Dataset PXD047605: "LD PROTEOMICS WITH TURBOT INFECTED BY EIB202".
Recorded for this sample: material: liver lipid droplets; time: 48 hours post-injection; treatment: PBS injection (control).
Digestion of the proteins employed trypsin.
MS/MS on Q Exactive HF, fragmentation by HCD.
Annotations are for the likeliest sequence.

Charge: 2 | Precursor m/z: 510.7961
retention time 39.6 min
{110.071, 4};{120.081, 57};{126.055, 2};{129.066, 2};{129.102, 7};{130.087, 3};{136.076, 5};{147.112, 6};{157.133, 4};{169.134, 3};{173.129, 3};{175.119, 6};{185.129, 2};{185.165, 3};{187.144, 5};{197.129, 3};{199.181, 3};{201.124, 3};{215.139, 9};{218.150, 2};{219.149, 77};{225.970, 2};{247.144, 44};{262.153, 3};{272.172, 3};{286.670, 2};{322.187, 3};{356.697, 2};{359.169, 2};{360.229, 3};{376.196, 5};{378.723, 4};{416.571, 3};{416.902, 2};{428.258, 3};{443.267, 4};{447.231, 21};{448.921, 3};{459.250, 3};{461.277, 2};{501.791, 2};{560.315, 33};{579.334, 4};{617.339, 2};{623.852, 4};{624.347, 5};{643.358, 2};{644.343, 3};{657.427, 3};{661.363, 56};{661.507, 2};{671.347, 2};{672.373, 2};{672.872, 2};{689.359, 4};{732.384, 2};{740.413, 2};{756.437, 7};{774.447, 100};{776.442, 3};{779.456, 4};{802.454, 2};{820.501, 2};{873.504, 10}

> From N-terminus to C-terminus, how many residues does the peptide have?
It contains 9 residues.

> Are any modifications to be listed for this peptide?
Nope.

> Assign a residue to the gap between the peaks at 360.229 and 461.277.
Difference 101.048, in line with threonine (T) (residue mass 101.048).

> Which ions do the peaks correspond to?
175.119 y_1 +R; 262.153 y_2 +S; 376.196 y_3 +N; 447.231 y_4 +A; 560.315 y_5 +L; 661.363 y_6 +T; 774.447 y_7 +L; 247.144 b_2 +FV; 360.229 b_3 +L; 461.277 b_4 +T; 359.169 y_3-NH3; 643.358 y_6-H2O; 644.343 y_6-NH3; 756.437 y_7-H2O; 378.723 y_7-H2O^2; 428.258 y_8-H2O^2; 443.267 b_4-H2O; 219.149 a_2; 501.791 prec-H2O^2; 157.133 internal LA-CO; 185.129 internal LA; 187.144 internal LT-CO; 197.129 internal LT-H2O; 215.139 internal LT; 120.081 immonium F

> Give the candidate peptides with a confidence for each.
1. FVLTLANSR | firm, 99%
Apparently also in the isolation window: AHIHLASLQSSLSLGHLPR/4 at m/z 510.04, with 272.172 y_2; 322.187 b_3; 459.250 b_4; 579.334 y_5; 779.456 y_7